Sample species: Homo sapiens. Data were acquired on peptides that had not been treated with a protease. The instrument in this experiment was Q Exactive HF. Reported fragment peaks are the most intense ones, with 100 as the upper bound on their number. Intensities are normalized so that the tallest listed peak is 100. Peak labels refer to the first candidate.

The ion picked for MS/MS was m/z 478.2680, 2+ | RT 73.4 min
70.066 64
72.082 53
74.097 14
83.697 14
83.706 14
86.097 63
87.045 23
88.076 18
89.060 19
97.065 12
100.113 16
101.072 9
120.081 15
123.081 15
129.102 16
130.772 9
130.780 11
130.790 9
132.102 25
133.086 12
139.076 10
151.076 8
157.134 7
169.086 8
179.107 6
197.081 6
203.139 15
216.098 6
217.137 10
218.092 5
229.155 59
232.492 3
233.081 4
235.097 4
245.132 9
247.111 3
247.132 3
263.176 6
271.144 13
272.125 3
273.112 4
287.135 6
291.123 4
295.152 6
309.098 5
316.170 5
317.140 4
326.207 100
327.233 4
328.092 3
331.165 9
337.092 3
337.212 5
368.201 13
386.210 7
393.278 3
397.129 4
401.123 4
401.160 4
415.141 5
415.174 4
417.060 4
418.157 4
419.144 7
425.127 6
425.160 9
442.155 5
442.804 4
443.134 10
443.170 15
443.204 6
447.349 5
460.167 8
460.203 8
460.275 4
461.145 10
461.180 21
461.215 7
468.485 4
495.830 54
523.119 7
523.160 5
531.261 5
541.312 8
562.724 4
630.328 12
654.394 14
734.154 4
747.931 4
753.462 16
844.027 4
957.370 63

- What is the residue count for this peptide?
  Peptide length = 9 residues.

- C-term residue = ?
  It is leucine or isoleucine (L/I).

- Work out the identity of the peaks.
  132.102 (y1 +I); 229.155 (y2 +P); 326.207 (y3 +P); 316.170 (b3 +CVL); 531.261 (b5 +NT); 630.328 (b6 +V); 70.066 (imm(P)); 72.082 (imm(V)); 86.097 (imm(L/I))

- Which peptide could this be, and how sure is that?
  CVLNTVPPI (prob. 0.98)

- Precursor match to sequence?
  Against the calculated m/z of 478.2677, the error is +0.6 ppm.

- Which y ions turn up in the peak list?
  y1, y2 and y3.

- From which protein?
  Calmodulin-binding transcription activator 1 (CAMTA1, Q9Y6Y1), residues 29 to 37.